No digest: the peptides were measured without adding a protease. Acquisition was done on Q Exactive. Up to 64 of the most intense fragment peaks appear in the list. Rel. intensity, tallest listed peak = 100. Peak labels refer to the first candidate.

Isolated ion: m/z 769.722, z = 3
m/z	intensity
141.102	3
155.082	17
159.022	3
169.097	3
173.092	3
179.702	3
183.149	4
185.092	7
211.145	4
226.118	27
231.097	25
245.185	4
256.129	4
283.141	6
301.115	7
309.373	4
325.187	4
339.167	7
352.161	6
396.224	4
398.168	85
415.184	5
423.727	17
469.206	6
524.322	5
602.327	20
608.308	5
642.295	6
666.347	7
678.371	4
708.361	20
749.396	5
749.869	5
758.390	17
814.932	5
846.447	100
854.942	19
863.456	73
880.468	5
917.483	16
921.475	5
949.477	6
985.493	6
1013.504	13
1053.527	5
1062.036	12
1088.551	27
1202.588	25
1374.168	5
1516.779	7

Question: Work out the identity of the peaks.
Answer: 602.327 y(5) | 749.396 y(6) +F | 846.447 y(7) +P | 423.727 y(7)++ | 917.483 y(8) +A | 1088.551 y(10) +GN | 1202.588 y(11) +N | 758.390 y(14)++ +NAK | 814.932 y(15)++ +L | 863.456 y(16)++ +P | 949.477 y(18)++ +GD | 1013.504 y(20)++ +GA | 1062.036 y(21)++ +P | 708.361 y(21)+++ | 185.092 b(2) +(ac)-AA | 339.167 b(4) +PG | 749.869 y(14)-NH3++ | 854.942 y(16)-NH3++ | 1053.527 y(21)-NH3++ | 141.102 internal AP-CO | 155.082 internal PG | 169.097 internal AP | 183.149 internal PL-CO | 211.145 internal PL | 226.118 internal APG | 283.141 internal NAP | 301.115 internal GAGD | 325.187 internal PLN | 396.224 internal PLNA | 398.168 internal PGAGD | 524.322 internal PLNAK

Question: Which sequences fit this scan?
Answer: (ac)-AAPGAGDPLNAKNGNAPFAQRID (confidence 0.99)